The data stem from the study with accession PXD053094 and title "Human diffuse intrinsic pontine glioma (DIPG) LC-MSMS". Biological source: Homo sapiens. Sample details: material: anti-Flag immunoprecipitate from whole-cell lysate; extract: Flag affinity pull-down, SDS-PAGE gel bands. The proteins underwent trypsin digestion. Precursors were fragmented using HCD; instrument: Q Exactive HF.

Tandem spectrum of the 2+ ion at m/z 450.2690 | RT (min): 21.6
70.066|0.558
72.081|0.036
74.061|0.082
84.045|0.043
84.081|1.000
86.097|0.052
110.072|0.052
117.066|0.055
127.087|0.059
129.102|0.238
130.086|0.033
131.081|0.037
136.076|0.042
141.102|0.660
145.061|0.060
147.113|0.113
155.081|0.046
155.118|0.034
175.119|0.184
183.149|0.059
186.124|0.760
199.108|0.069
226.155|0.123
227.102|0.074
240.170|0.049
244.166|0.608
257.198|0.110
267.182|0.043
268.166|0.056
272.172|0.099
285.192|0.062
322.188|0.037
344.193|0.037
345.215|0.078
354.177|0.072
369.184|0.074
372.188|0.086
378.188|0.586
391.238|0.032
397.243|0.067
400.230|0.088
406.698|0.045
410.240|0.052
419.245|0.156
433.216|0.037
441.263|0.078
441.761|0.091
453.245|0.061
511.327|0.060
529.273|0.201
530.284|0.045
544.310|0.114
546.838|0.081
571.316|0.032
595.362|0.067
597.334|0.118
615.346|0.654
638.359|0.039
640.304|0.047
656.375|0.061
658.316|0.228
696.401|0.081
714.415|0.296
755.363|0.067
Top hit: [Carbamidomethyl]-KVAGAATPK
Confidence: 0.50
Could also be: K[Carbamidomethyl]VAGAATPK 0.40
Precursor neutral mass: 898.523 Da
Matched peaks, taking the likeliest candidate: 70.066 (immonium P); 72.081 (immonium V); 74.061 (immonium T); 84.081 (immonium K-NH3); 129.102 (y1-H2O); 130.086 (y1-NH3); 147.113 (y1); 186.124 (b1); 199.108 (int. TP); 226.155 (y2-H2O); 244.166 (y2); 257.198 (a2); 267.182 (b2-H2O); 268.166 (b2-NH3); 285.192 (b2); 345.215 (y3); 441.263 (p-H2O++); 441.761 (p-NH3++); 544.310 (y6); 597.334 (y7-H2O); 615.346 (y7); 638.359 (b7-H2O); 656.375 (b7); 696.401 (y8-H2O); 714.415 (y8)